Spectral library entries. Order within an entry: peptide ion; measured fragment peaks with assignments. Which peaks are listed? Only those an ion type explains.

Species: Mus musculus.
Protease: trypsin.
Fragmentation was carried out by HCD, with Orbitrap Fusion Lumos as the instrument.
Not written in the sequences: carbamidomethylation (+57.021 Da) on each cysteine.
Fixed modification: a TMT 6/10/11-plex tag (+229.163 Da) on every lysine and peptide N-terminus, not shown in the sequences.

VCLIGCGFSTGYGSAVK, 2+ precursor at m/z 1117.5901
120.081	7	Imm-F
136.076	5	Imm-Y
230.170	100	whole tag
246.127	6	int CL-CO
274.122	6	int CL
275.081	2	int GCG
301.244	31	a1
329.239	45	b1
365.128	2	int CGF
376.276	65	y1
387.206	2	int CLI
444.227	2	int CLIG
461.275	15	a2
475.344	27	y2
489.270	84	b2
546.382	19	y3
574.359	43	a3
602.354	80	b3
633.413	16	y4
687.443	15	a4
690.435	35	y5
715.438	54	b4
772.459	20	b5
853.498	12	y6
904.495	16	a6
910.520	26	y7
932.489	17	b6
989.510	19	b7
993.553	2	y8-H2O
1011.567	16	y8
1080.586	2	y9-H2O
1098.599	18	y9
1108.584	11	parent-H2O^2
1136.578	14	b8
1137.581	17	b8+i
1195.619	4	a9
1223.612	9	b9
1224.614	12	b9+i
1245.668	6	y10
1246.671	9	y10+i
1296.665	3	a10
1302.690	10	y11
1324.659	5	b10
1381.679	5	b11
1462.719	7	y12
1463.722	9	y12+i
1501.734	3	y13-H2O
1516.746	4	a12
1519.741	23	y13
1520.743	40	y13+i
1544.745	3	b12
1601.764	2	b13
1632.823	5	y14
1688.795	3	b14
1888.926	2	y16-NH3
Probability: 0.99

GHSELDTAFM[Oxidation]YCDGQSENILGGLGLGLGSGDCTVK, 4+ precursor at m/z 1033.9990
120.081	13	Imm-F
136.076	13	Imm-Y
228.134	10	int LGG
230.170	35	whole tag
376.276	100	y1
434.722	6	b6^2
475.345	31	y2
476.241	17	b7-H2O^2
485.246	15	b7^2
511.759	6	b8-H2O^2
520.764	10	b8^2
576.392	19	y3
611.817	11	y10^2
640.326	10	b4
667.816	9	b10^2
668.318	13	b10^2+i
736.423	22	y4
753.410	13	b5
851.449	7	y5
868.437	18	b6
908.472	21	y6
914.513	12	y17-H2O^2
969.485	13	b7
995.503	16	y7
1012.524	7	a8
1022.514	6	b8-H2O
1040.522	19	b8
1052.525	37	y8
1159.602	5	a9
1165.610	6	y9
1187.590	24	b9
1222.630	18	y10
1270.636	8	b10-CH4SO
1334.627	11	b10
1392.740	6	y12
1393.751	6	y12+i
1497.695	6	b11
1498.700	6	b11+i
Probability: 0.99